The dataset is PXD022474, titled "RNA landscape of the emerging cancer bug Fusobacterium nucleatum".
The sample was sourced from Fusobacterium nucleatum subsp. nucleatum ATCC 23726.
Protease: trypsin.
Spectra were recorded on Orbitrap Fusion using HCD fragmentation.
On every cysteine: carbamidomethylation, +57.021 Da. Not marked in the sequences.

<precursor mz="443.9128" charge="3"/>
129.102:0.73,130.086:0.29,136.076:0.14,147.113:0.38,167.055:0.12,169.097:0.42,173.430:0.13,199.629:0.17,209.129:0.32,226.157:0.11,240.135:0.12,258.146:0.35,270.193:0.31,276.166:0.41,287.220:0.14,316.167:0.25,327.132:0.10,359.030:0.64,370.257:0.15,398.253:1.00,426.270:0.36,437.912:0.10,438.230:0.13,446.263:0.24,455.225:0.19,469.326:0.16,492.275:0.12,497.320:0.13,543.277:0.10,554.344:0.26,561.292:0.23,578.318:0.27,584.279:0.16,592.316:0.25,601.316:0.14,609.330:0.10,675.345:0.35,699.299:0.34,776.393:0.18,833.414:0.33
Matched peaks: 147.113 is y1, 675.345 is y6, 776.393 is y7, 833.414 is y8, 270.193 is b2, 398.253 is b3, 199.629 is b3(2+), 497.320 is b4, 554.344 is b5, 492.275 is b9(2+), 592.316 is b11(2+), 129.102 is y1-H2O, 130.086 is y1-NH3, 258.146 is y2-H2O, 370.257 is a3, 469.326 is a4, 437.912 is precursor-H2O(3+)
Top candidate: RLQVGTGDRAEK
Confidence: very high, 99%
Modified residues: none
Elemental formula: C54H96N20O19
Theoretical neutral mass: 1328.7161 Da
Precursor mass error: +0.4 ppm
Share of listed intensity explained: 50%
Cleavages seen: 7 of 11
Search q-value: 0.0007
From protein: Peptide chain release factor 1 (prfA, Q8R5W0)
Residues: 302-313
Taxon: Fusobacterium nucleatum